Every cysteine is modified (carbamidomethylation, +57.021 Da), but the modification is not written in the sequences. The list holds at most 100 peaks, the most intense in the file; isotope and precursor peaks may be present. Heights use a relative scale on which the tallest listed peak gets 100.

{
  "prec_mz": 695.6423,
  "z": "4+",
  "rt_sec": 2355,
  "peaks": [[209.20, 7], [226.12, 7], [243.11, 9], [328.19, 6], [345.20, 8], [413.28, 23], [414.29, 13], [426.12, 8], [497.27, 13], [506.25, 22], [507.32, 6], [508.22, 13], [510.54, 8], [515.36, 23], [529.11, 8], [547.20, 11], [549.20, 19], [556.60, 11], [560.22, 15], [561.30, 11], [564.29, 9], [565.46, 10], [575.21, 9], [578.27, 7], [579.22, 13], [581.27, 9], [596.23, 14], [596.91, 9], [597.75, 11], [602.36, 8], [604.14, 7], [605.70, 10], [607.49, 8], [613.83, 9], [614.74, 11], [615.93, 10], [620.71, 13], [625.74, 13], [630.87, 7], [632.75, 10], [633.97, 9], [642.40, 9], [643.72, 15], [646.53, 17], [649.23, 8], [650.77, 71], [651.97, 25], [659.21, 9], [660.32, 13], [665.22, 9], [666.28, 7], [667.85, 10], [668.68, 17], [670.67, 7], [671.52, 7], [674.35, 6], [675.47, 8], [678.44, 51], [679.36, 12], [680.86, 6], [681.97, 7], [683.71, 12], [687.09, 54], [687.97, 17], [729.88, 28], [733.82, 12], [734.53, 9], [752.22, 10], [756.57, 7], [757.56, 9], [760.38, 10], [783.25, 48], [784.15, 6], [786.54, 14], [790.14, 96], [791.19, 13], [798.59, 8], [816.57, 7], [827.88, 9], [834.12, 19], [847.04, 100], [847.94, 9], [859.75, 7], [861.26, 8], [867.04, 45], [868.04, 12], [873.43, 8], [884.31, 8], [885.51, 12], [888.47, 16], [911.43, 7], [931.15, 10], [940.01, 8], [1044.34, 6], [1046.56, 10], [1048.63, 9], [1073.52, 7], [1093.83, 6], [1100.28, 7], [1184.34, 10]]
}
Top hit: NKGLPAPIEKTISKTKGQPREPQVY (prob. 99%)
PTMs: none; Elemental formula: C124H207N35O37; Monoisotopic mass: 2778.5392 Da; Precursor error: +0.3 ppm; Matched intensity: 21%; Bond coverage: 10 of 24; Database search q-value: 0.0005; Neutral mass: 2778.540 Da; Order not fixed by the main ion series: N1-K2, G3-L4, P5-A6, I8-K10, T11-S13, K14-T15, G17-Q18, P19-E21, P22-Y25
Fragment ions:
m/z 226.12: b2-17
m/z 243.11: b2
m/z 413.28: b4
m/z 506.25: y4
m/z 507.32: y4 13C
m/z 564.29: b6-17
m/z 581.27: b6
m/z 675.47: b13^2+
m/z 678.44: b7
m/z 679.36: b7 13C
m/z 790.14: b15^2+
m/z 888.47: y7
m/z 1048.63: b10
m/z 1073.52: y9
m/z 1100.28: y19^2+
m/z 1184.34: y21^2+

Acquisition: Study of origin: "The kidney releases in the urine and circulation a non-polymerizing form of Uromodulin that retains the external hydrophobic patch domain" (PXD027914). Material from Homo sapiens was analysed. Conditions of this sample: method: Orbitrap Fusion Lumos, chymotrypsin digest, CID. For digestion, chymotrypsin was used. Precursors were fragmented using CID. Fragment m/z values are accurate only to about 0.5.